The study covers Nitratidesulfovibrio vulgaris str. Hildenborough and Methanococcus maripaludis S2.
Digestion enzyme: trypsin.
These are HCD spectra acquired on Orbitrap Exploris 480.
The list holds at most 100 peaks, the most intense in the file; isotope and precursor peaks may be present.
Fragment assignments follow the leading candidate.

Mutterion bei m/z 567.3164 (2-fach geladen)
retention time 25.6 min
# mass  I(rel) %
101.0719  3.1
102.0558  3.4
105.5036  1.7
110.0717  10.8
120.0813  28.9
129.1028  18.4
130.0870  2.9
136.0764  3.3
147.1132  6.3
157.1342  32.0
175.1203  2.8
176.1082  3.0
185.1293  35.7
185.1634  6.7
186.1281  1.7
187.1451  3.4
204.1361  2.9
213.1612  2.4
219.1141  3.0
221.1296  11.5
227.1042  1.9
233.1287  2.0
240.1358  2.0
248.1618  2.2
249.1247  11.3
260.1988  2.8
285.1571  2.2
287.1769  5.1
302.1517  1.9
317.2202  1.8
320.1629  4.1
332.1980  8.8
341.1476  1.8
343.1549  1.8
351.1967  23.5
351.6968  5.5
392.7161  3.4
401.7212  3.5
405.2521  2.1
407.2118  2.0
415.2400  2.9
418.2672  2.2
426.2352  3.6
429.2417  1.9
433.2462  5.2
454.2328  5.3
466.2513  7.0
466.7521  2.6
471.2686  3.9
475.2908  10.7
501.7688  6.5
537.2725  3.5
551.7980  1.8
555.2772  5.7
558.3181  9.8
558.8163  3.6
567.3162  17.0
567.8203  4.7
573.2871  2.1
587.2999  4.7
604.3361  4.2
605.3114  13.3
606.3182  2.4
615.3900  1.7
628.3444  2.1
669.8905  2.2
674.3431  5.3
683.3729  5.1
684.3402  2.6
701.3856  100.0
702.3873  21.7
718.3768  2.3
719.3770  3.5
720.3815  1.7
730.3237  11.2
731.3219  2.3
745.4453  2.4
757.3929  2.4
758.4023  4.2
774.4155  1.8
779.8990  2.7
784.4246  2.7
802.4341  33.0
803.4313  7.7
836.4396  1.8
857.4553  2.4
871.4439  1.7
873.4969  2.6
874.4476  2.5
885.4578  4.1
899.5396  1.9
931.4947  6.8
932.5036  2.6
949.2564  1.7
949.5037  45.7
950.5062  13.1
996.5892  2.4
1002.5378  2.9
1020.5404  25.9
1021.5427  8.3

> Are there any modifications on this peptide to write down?
No.

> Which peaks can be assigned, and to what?
y1 +K 147.1132; y2 +T 248.1618; y4 +GL 418.2672; y5 +G 475.2908; y6 +E 604.3361; y7 +P 701.3856; y7²⁺ 351.1967; y8 +T 802.4341; y8²⁺ 401.7212; y9 +F 949.5037; y10 +A 1020.5404; b2 +IA 185.1293; b3 +F 332.1980; b4 +T 433.2462; y1-H2O 129.1028; y1-NH3 130.0870; y7-H2O 683.3729; y8-H2O 784.4246; y8-H2O²⁺ 392.7161; y9-H2O 931.4947; y9-H2O²⁺ 466.2513; y10-H2O 1002.5378; y10-H2O²⁺ 501.7688; b4-H2O 415.2400; a2 157.1342; a4 405.2521; parent²⁺ 567.3162; AF internal 219.1141; FT-CO internal 221.1296; PE internal 227.1042; FT internal 249.1247; AFT-H2O internal 302.1517; AFT internal 320.1629; PEGG internal 341.1476; PEGGL internal 454.2328; PEGGLT internal 555.2772; immonium E 102.0558; immonium F 120.0813; y7²⁺ 13C 351.6968; y9-H2O²⁺ 13C 466.7521; parent²⁺ 13C 567.8203; y7 13C 702.3873; y8 13C 803.4313; y9-H2O 13C 932.5036; y9 13C 950.5062; y10 13C 1021.5427

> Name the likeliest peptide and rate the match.
IAFTPEGGLTK
Est. probability: 0.99

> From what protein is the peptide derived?
Glycine--tRNA ligase beta subunit (glyS, Q72AU3, Nitratidesulfovibrio vulgaris), residues 77 to 87.